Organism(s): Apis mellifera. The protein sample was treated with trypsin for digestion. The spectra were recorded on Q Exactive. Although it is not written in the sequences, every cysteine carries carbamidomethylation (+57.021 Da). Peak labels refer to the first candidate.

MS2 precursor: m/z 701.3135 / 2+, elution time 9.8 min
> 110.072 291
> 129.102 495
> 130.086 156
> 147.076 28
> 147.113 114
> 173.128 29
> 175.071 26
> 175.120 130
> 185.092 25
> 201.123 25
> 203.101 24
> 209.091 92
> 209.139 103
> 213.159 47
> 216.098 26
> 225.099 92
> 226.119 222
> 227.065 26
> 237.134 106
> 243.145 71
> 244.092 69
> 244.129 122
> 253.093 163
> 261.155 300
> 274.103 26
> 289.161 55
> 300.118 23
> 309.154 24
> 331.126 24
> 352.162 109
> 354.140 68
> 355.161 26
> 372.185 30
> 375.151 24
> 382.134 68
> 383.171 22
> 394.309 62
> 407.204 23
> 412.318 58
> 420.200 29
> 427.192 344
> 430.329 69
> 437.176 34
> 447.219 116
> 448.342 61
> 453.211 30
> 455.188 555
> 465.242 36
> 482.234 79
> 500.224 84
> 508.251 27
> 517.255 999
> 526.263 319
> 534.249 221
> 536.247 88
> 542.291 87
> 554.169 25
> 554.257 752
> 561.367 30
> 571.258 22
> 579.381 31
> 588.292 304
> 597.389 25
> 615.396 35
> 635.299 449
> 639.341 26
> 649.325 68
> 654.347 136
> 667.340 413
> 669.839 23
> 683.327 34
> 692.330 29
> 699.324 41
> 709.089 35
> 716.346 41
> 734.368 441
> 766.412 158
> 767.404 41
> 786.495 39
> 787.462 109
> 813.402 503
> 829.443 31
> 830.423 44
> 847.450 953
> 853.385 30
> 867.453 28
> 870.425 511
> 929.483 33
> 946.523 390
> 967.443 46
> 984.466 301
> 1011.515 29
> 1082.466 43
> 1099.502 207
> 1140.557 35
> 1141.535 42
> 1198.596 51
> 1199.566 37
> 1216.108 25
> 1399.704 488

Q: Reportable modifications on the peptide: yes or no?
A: Nope.

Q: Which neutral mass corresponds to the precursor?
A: Taking the proton mass 1.00728 off the m/z and then multiplying by 2 gives 1400.612 Da.

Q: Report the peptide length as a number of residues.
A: Its length is 13 residues.

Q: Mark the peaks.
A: 175.120 -> y1; 289.161 -> y2; 420.200 -> y3; 517.255 -> y4; 588.292 -> y5; 716.346 -> y6; 813.402 -> y7; 407.204 -> y7^2; 870.425 -> y8; 984.466 -> y9; 1099.502 -> y10; 175.071 -> b2; 500.224 -> y4-NH3; 571.258 -> y5-NH3; 699.324 -> y6-NH3; 967.443 -> y9-NH3; 1082.466 -> y10-NH3; 147.076 -> a2; 331.126 -> internal SQD

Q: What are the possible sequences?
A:
1. SSQDNGPQAPMNR (0.99)
Looks chimeric with: TTDHVIVTSGENK (2+, m/z 700.85): 147.113 -> y1; 203.101 -> b2; 261.155 -> y2; 447.219 -> y4; 455.188 -> b4; 534.249 -> y5; 554.257 -> b5; 635.299 -> y6; 667.340 -> b6; 734.368 -> y7; 766.412 -> b7; 847.450 -> y8; 867.453 -> b8; 946.523 -> y9; 1011.515 -> b10; 1140.557 -> b11; 1198.596 -> y11